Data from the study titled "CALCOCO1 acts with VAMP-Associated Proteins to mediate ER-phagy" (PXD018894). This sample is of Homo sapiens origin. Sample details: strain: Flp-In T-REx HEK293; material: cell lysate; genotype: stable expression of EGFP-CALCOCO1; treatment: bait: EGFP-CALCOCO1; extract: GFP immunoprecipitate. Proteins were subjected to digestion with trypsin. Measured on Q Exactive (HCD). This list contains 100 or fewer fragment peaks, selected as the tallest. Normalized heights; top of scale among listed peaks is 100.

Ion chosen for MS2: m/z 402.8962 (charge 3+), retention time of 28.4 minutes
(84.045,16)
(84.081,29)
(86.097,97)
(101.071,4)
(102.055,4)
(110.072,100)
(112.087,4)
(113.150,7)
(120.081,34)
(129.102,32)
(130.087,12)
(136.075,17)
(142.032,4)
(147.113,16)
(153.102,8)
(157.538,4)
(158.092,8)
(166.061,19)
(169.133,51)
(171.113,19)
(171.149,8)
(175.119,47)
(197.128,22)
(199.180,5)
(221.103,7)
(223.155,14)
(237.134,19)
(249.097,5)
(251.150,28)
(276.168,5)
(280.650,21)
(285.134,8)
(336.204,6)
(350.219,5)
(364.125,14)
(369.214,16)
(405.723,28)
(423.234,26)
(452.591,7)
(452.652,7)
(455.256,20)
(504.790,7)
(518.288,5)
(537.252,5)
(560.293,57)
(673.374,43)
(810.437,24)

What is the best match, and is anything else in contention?
TPVVHLHFTR
P(correct): 99%

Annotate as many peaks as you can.
imm(H) (110.072) | imm(L/I) (86.097) | y4 (560.293) | internal-PV-CO (169.133) | y1 (175.119) | y5 (673.374) | imm(F) (120.081) | internal-HL (251.150) | y6²⁺ (405.723) | y3 (423.234) | y6 (810.437) | internal-PV (197.128) | y4²⁺ (280.650) | y7²⁺ (455.256) | internal-VH (237.134) | a2 (171.113) | y9³⁺ (369.214) | internal-HL-CO (223.155) | y1-NH3 (158.092) | internal-HF (285.134) | y8²⁺ (504.790) | internal-VVH (336.204) | y2 (276.168) | internal-VHL (350.219) | imm(R-NH3) (112.087)